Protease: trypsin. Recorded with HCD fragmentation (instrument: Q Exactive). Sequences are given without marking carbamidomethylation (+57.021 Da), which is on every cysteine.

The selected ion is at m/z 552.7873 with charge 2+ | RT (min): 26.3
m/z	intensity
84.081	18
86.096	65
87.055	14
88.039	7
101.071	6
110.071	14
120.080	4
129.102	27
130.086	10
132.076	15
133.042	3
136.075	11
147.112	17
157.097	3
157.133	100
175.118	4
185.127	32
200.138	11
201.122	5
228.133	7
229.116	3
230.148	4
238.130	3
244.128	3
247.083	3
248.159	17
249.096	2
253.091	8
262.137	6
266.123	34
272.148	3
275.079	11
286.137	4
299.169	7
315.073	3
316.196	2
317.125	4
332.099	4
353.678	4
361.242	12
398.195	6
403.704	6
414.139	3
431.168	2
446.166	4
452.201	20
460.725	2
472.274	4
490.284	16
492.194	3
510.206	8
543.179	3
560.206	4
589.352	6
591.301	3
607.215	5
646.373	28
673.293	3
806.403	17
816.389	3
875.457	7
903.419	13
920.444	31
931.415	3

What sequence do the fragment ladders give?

Since the precursor at m/z 552.7873 has charge 2+, its neutral mass is 1103.560 Da.

y series, C-terminal residue first, counted from water plus a proton (19.018):
y1 147.112: +128.094 = K
y2 248.159: +101.047 = T
y3 361.242: +113.083 = L/I
y4 490.284: +129.042 = E
y5 589.352: +99.068 = V
y6 646.373: +57.021 = G
y7 806.403: +160.030 = C(+57.02)
y8 920.444: +114.041 = N
MH+ exceeds the last y ion by 184.12, corresponding to a mass that would fit A + L/I

b series, N-terminal end first, starting from the mass of a proton (1.007):
b2 185.127: +184.120 = a mass that would fit A + L/I
b3 299.169: +114.042 = N

From these steps alone: <gap 184.120>NCGVELTK. L stands for leucine or isoleucine, which have the same mass.

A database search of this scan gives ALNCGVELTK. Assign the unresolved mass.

The gap of 184.120 is AL, calculated 184.121.
Total: 1103.564 Da calculated, 1103.560 Da from the precursor.

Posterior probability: 0.99
Peaks accounted for:
147.112: y1+
248.159: y2+
361.242: y3+
490.284: y4+
589.352: y5+
646.373: y6+
806.403: y7+
403.704: y7++
920.444: y8+
460.725: y8++
185.127: b2+
299.169: b3+
129.102: y1-H2O+
130.086: y1-NH3+
230.148: y2-H2O+
472.274: y4-H2O+
903.419: y8-NH3+
157.133: a2+
157.097: int. GV
200.138: int. LN-CO
201.122: int. VE-CO
228.133: int. LN
229.116: int. VE
247.083: int. NC-CO
275.079: int. NC
286.137: int. GVE
317.125: int. CGV
332.099: int. NCG
431.168: int. NCGV
446.166: int. CGVE
84.081: immonium K-NH3
86.096: immonium L/I
87.055: immonium N
133.042: immonium C(cam)